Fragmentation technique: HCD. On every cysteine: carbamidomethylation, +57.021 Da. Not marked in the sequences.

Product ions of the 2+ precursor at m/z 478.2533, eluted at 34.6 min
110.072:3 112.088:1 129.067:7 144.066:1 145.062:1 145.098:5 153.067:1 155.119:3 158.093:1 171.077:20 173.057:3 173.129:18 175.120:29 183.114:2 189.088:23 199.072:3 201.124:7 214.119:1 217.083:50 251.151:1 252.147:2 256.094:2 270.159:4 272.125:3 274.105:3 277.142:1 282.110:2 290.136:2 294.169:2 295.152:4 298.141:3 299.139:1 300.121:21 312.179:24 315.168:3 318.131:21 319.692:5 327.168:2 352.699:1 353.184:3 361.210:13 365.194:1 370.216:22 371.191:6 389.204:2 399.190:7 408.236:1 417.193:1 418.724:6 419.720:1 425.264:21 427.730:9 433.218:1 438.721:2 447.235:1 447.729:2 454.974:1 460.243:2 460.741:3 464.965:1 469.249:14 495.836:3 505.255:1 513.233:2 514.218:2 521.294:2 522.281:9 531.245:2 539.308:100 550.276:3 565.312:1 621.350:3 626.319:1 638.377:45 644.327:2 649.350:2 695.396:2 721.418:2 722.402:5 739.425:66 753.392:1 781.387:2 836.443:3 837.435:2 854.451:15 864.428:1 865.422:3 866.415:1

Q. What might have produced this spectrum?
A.
1. TDTVNLHR - 99%

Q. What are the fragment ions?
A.
110.072: Imm-H
112.088: Imm-R-NH3
158.093: y_1-NH3+
173.129: internal TV-CO
175.120: y_1+
183.114: internal TV-H2O
189.088: a_2+
199.072: b_2-H2O+
201.124: internal TV
214.119: internal VN
217.083: b_2+
251.151: internal LH
270.159: y_4++
290.136: a_3+
294.169: y_2-H2O+
295.152: y_2-NH3+
300.121: b_3-H2O+
312.179: y_2+
315.168: internal TVN
318.131: b_3+
319.692: y_5++
361.210: y_6-H2O++
365.194: internal NLH
370.216: y_6++
399.190: b_4-H2O+
408.236: y_3-NH3+
418.724: y_7-H2O++
425.264: y_3+
427.730: y_7++
469.249: precursor-H2O++
513.233: b_5-H2O+
514.218: b_5-NH3+
521.294: y_4-H2O+
522.281: y_4-NH3+
531.245: b_5+
539.308: y_4+
621.350: y_5-NH3+
626.319: b_6-H2O+
638.377: y_5+
644.327: b_6+
721.418: y_6-H2O+
722.402: y_6-NH3+
739.425: y_6+
753.392: a_7+
781.387: b_7+
836.443: y_7-H2O+
854.451: y_7+